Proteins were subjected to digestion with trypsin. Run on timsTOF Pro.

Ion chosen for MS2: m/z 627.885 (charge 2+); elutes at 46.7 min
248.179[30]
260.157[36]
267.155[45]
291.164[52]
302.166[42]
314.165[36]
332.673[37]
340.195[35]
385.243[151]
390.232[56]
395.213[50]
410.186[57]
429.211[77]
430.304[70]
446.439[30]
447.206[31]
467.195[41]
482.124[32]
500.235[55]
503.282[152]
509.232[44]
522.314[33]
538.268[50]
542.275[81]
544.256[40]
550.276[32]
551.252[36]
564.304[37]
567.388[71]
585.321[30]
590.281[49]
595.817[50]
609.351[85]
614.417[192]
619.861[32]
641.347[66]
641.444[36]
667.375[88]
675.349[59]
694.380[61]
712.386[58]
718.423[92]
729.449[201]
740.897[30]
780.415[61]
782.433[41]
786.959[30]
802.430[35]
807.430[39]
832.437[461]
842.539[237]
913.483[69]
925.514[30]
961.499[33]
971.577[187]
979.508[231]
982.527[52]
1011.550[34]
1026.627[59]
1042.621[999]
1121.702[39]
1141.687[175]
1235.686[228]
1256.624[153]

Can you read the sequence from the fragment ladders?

The precursor m/z of 627.885 at charge 2+ translates to a neutral mass of 1253.755 Da.

The y series is read from the C-terminus and starts from water plus a proton (19.018):
y? 430.304: +411.286 = an unassigned stretch
y? 614.417: +184.113 = a gap that could be A + L/I
y? 729.449: +115.032 = D
y? 842.539: +113.090 = L/I
y? 971.577: +129.038 = E
y? 1042.621: +71.044 = A
y? 1141.687: +99.066 = V
Step from the final y ion to the whole peptide (MH+): 113.08 = L/I

Series: b; read from: N-terminus; start: a proton (1.007):
b? 641.347: +640.340 = an unassigned stretch
b? 712.386: +71.039 = A

b 712.386 plus y 430.304 differs from the neutral mass plus two protons by 113.08 = L/I

Combined: LVAELDAL<gap 411.286>. These steps give only the mass of each gap. Any L could be I.

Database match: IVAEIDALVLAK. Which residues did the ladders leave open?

411.286 Da is VLAK, whose residues add up to 411.285.
Peptide mass: 1253.759 Da (calculated).

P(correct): 99%
Peaks accounted for:
430.30  y4
614.42  y6
729.45  y7
842.54  y8
971.58  y9
1042.62  y10
1141.69  y11
641.35  b6
712.39  b7
694.38  b7-H2O